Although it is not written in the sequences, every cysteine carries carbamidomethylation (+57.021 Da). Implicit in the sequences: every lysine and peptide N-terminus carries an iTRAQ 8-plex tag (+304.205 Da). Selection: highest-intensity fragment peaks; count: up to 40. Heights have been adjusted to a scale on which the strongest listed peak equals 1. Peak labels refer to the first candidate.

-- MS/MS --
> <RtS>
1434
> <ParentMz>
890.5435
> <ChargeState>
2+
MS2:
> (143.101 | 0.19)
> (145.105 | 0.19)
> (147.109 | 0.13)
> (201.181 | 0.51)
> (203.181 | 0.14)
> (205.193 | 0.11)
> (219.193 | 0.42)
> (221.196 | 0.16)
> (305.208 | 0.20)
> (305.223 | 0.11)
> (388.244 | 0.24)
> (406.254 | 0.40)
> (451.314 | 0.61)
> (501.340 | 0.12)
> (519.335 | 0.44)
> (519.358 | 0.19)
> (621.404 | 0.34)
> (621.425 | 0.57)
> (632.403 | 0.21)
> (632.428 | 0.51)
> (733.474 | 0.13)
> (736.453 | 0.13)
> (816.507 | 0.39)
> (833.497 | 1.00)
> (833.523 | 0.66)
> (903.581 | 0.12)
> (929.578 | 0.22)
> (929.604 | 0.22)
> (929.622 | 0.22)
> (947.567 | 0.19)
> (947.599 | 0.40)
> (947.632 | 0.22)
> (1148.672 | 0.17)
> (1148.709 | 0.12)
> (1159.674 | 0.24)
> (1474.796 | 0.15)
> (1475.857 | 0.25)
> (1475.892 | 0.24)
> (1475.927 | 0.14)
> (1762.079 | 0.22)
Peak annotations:
  451.314 y1+
  621.425 y3+
  736.453 y4+
  833.497 y5+
  1148.672 y8+
  406.254 b1+
  519.335 b2+
  632.428 b3+
  733.474 b4+
  947.599 b6+
  1159.674 b8+
  929.578 y6-NH3+
  501.340 b2-H2O+
  816.507 b5-H2O+
  929.604 b6-H2O+
  305.208 cleaved tag
Ranking: {"TIITTLPN[Deamidated]GIK": 0.99}
Calculated mass: 1779.0967 Da
Matched intensity: 51%
Cleavages seen: 8 of 10
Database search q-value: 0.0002
Observed mass: 1779.072 Da
Order not shown by the fragments: T5-L6, G9-I10

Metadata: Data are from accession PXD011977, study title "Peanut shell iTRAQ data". The sample was taken from Arachis hypogaea. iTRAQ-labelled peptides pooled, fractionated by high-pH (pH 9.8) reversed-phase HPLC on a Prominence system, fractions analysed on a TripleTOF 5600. Conditions of this sample: run type: fraction series; material: shell; extract: high-pH reversed-phase peptide fraction; itraq channels: mixed treatment conditions. Cleavage enzyme: trypsin. Data acquired on TripleTOF 5600.